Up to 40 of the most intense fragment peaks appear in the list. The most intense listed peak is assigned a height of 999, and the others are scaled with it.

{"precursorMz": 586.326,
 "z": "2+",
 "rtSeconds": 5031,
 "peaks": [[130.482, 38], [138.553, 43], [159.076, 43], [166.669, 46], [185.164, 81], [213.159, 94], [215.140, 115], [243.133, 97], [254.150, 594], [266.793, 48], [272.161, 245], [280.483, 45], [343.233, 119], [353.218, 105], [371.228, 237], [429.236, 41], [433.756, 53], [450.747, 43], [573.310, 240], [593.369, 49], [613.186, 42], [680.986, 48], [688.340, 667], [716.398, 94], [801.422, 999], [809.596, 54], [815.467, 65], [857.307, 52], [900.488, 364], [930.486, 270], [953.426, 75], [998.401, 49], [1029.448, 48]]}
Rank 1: GTLVLDGQNVR
Confidence in the match: 99%
PTMs: none | Bond coverage: 5 of 10 | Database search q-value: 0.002 | Organism: Saccharomyces cerevisiae | Neutral mass: 1170.637 Da | Peptide ends: one end was not made by the enzyme | Residues whose order the peaks leave open: G1-T2, G7-R11
Ion assignments:
- 159.076: b2
- 185.164: internal-LV-CO
- 213.159: internal-LV
- 215.140: internal-TL
- 254.150: b3-H2O
- 272.161: b3
- 343.233: a4
- 353.218: b4-H2O
- 371.228: b4
- 450.747: y8++
- 573.310: y5
- 688.340: y6
- 801.422: y7
- 900.488: y8

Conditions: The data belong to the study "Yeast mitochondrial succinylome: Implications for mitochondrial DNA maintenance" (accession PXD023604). Organism(s): Saccharomyces cerevisiae. Recorded for this sample: material: mitochondria (mitoplasts); genotype: wild type; extract: anti-succinyllysine enrichment. Digestion: trypsin. Fragmentation was carried out by HCD, with LTQ Orbitrap Elite as the instrument.